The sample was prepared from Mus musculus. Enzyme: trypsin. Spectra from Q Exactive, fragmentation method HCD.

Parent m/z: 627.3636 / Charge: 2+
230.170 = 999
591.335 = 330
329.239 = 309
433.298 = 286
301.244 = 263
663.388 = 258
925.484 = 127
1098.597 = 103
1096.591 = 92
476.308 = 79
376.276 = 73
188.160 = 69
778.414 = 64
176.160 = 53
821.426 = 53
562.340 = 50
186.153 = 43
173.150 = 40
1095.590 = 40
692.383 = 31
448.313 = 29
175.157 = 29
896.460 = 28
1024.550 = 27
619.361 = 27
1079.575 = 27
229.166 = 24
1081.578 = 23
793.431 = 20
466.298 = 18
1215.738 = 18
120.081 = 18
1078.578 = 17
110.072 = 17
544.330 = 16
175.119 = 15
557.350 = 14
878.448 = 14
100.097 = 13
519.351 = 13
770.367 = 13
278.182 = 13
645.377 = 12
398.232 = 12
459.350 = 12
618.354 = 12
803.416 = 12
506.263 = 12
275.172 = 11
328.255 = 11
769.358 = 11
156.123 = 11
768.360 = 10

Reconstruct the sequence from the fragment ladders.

The precursor at m/z 627.3636 with charge 2+ has a neutral mass of 1252.713 Da.

From the C-terminus, the y series, with water plus one proton (19.018) as its origin:
y1 376.276: +357.258 = K(+229.16)
y2 433.298: +57.022 = G
y3 562.340: +129.042 = E
y4 663.388: +101.048 = T
y5 778.414: +115.026 = D
y6 925.484: +147.070 = F
Whole peptide (MH+) minus the last y ion: 328.24 = V with the terminal +229.16

b series, N-terminal residue first, counted from a proton (1.007):
b1 329.239: +328.232 = V with the terminal +229.16
b2 476.308: +147.069 = F
b3 591.335: +115.027 = D
b4 692.383: +101.048 = T
b5 821.426: +129.043 = E
b6 878.448: +57.022 = G
Spacing between the final b ion and MH+ minus water: 357.26 = K(+229.16)

The match is the peptide [TMT6plex]-VFDTEGK[TMT6plex]. Its calculated mass is 1252.707 Da.

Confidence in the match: 99%
Annotated peaks: F immonium at 120.081, intact tag at 230.170, a1 at 301.244, b1 at 329.239, y1 at 376.276, y2 at 433.298, a2 at 448.313, b2 at 476.308, y3-H2O at 544.330, y3 at 562.340, b3 at 591.335, precursor-H2O^2 at 618.354, y4-H2O at 645.377, y4 at 663.388, b4 at 692.383, y5 at 778.414, a5 at 793.431, b5-H2O at 803.416, b5 at 821.426, b6 at 878.448, y6 at 925.484